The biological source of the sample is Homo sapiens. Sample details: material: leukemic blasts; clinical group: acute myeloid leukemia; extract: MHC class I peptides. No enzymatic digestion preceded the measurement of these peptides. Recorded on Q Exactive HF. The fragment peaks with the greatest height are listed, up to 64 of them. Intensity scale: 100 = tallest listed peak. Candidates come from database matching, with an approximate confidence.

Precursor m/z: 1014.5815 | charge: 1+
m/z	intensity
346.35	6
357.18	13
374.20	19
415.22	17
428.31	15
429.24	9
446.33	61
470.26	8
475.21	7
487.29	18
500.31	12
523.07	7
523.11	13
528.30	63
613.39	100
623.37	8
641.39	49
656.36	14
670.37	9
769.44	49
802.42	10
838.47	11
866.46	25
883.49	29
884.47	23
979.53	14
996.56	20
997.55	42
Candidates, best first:
1. VLSDIIQNL: 0.99
Mods: none; Error: -1.5 ppm; Share of listed intensity explained: 71%; Bonds covered: 6 of 8; Protein: Nck-associated protein 1-like (NCKAP1L, P55160); Precursor neutral mass: 1013.574 Da; Residues the ladder does not order: V1-L2, S3-D4
Annotation: 374.20 (y3); 415.22 (b4); 429.24 (int(LSDI)); 470.26 (y4-NH3); 487.29 (y4); 500.31 (a5); 528.30 (b5); 613.39 (a6); 623.37 (b6-H2O); 641.39 (b6); 769.44 (b7); 802.42 (y7); 866.46 (b8-NH3); 883.49 (b8); 996.56 (parent-H2O); 997.55 (parent-NH3)